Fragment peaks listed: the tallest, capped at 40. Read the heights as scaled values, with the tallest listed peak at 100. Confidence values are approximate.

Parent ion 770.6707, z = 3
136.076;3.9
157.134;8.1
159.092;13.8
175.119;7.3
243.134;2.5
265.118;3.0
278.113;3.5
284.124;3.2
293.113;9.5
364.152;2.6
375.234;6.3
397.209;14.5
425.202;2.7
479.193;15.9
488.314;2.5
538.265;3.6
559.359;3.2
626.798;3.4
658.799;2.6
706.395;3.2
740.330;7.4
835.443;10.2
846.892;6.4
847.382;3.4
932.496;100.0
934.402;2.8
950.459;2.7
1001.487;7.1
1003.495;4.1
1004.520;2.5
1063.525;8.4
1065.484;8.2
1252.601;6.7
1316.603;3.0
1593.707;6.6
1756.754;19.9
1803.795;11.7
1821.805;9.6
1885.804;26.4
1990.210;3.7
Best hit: (pyro)-QEAIEYNYGGHDEDM(ox)ALTVR
Confidence: very high
PTMs: cyclisation to pyroglutamate on the N-terminus and oxidation on M15
Theoretical neutral mass: 2308.9906 Da
Share of listed intensity explained: 41%
Bonds covered: 12 of 19
Protein: Ubiquitin carboxyl-terminal hydrolase 7 (LOC113492018, A0A7E5V9X9)
Protein positions: 507-526
Stretches of unproven order: Q1-I4, G9-H11, E13-D14, T18-V19
Fragment ions:
136.076;3.9 = imm(Y)
157.134;8.1 = unknown
159.092;13.8 = unknown
175.119;7.3 = y1
243.134;2.5 = unknown
265.118;3.0 = unknown
278.113;3.5 = YGG internal
284.124;3.2 = a3
293.113;9.5 = unknown
364.152;2.6 = unknown
375.234;6.3 = y3
397.209;14.5 = a4
425.202;2.7 = b4
479.193;15.9 = unknown
488.314;2.5 = y4
538.265;3.6 = unknown
559.359;3.2 = y5
626.798;3.4 = y12-CH4SO 2+
658.799;2.6 = y12 2+
706.395;3.2 = y6
740.330;7.4 = y13 2+
835.443;10.2 = unknown
846.892;6.4 = unknown
847.382;3.4 = unknown
932.496;100.0 = unknown
934.402;2.8 = y16-H2O 2+
950.459;2.7 = y8
1001.487;7.1 = y9-CH4SO
1003.495;4.1 = unknown
1004.520;2.5 = unknown
1063.525;8.4 = unknown
1065.484;8.2 = y9
1252.601;6.7 = unknown
1316.603;3.0 = y12
1593.707;6.6 = y14
1756.754;19.9 = y15
1803.795;11.7 = unknown
1821.805;9.6 = y16-CH4SO
1885.804;26.4 = y16
1990.210;3.7 = unknown

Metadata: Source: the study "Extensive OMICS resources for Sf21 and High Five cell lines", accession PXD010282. Species listed for the study: Spodoptera frugiperda and Trichoplusia ni. Conditions of this sample: strain: High Five; material: cells; extract: tryptic peptides, high pH reversed-phase prefractionated; method: MaxQuant Andromeda peak list, HCD FTMS. The proteins underwent trypsin digestion. Fragment m/z values are singly charged equivalents where a charge could be assigned, and as recorded otherwise.